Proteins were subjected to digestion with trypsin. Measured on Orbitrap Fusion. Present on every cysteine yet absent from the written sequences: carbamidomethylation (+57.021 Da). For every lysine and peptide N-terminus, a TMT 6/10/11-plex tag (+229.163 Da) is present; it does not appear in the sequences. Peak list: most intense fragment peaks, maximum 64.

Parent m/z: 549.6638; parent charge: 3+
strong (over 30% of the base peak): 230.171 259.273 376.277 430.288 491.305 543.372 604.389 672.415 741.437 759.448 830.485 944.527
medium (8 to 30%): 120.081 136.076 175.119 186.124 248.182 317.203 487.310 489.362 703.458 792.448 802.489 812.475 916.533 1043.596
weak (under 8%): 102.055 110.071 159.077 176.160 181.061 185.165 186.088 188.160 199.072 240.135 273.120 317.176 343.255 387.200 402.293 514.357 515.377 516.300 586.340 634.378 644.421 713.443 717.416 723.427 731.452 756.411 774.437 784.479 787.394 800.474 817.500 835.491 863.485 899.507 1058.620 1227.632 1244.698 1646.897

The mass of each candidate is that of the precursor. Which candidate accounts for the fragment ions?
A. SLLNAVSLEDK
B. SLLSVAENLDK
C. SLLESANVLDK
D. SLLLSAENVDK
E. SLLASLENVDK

The answer is C. The matched b and y ions number 5 for A, 7 for B, 13 for C, 5 for D and 5 for E.

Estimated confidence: confident, 99%
Peaks accounted for: [(604.389, "y3"), (491.305, "y2"), (376.277, "y1"), (944.527, "b7"), (672.415, "b4"), (741.437, "b5-H2O"), (759.448, "b5"), (543.372, "b3"), (230.171, "cleaved tag"), (830.485, "b6"), (430.288, "b2"), (812.475, "b6-H2O"), (916.533, "a7"), (1043.596, "b8"), (703.458, "y4"), (802.489, "a6"), (317.203, "b1"), (817.500, "y5"), (644.421, "a4"), (731.452, "a5"), (186.088, "internal-AN"), (159.077, "internal-SA"), (102.055, "immonium E"), (515.377, "a3"), (402.293, "a2"), (273.120, "internal-SAN"), (800.474, "y5-NH3")]